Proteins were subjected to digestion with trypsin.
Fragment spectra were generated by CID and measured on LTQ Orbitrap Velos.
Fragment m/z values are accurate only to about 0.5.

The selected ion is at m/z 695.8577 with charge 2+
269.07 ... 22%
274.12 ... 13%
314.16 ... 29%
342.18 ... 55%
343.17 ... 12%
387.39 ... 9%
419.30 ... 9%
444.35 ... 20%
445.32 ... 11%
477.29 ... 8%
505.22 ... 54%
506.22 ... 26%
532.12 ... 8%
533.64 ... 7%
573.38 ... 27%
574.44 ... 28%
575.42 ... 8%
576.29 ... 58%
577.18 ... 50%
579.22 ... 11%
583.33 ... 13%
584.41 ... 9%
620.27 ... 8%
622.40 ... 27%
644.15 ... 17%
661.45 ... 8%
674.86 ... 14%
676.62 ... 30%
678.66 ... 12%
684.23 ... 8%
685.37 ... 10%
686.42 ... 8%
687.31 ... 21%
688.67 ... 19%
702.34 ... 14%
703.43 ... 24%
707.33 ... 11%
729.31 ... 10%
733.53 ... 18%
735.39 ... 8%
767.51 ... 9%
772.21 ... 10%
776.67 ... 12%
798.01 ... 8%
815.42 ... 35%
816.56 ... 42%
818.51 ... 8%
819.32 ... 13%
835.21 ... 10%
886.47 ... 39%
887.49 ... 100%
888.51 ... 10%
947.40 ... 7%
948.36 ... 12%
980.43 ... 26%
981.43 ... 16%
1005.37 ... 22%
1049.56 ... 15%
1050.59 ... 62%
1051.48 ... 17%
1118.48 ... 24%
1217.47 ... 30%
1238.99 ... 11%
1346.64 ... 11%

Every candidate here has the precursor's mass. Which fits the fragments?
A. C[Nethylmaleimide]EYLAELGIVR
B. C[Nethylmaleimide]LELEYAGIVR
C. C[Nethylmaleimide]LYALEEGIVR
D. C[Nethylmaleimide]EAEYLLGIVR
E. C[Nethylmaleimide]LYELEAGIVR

(C)
Match counts for b and y ions: 5 for A, 8 for B, 13 for C, 4 for D and 9 for E.

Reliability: 99%
Fragment assignments: 274.12 -> y2; 387.39 -> y3; 444.35 -> y4; 573.38 -> y5; 702.34 -> y6; 815.42 -> y7; 886.47 -> y8; 1049.56 -> y9; 342.18 -> b2; 505.22 -> b3; 576.29 -> b4; 818.51 -> b6; 947.40 -> b7; 685.37 -> y6-NH3; 314.16 -> a2; 477.29 -> a3; 661.45 -> a5